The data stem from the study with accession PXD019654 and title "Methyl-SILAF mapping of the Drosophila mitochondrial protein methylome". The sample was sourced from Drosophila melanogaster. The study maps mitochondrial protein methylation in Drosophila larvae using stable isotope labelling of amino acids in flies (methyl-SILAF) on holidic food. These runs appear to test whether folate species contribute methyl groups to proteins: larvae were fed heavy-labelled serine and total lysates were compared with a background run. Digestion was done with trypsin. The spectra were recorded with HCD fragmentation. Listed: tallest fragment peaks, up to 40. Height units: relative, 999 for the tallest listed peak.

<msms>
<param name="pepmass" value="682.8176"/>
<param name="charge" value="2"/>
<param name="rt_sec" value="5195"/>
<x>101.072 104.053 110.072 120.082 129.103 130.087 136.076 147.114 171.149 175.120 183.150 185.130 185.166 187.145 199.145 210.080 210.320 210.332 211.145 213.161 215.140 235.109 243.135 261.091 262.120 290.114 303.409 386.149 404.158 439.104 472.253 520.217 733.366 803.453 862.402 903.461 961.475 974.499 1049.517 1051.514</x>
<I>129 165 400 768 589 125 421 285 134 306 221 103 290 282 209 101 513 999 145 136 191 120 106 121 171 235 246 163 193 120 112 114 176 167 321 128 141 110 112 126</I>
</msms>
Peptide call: [+27.9949]-NFNVEFNHSTK (prob. 80%)
Precursor neutral mass: 1363.621 Da
Peak annotations: 120.082 is F immonium, 129.103 is y_1-H2O, 110.072 is H immonium, 862.402 is y_7, 147.114 is y_1, 290.114 is b_2, 404.158 is b_3, 733.366 is y_6, 262.120 is a_2, 386.149 is b_3-H2O, 961.475 is y_8, 130.087 is y_1-NH3, 472.253 is y_4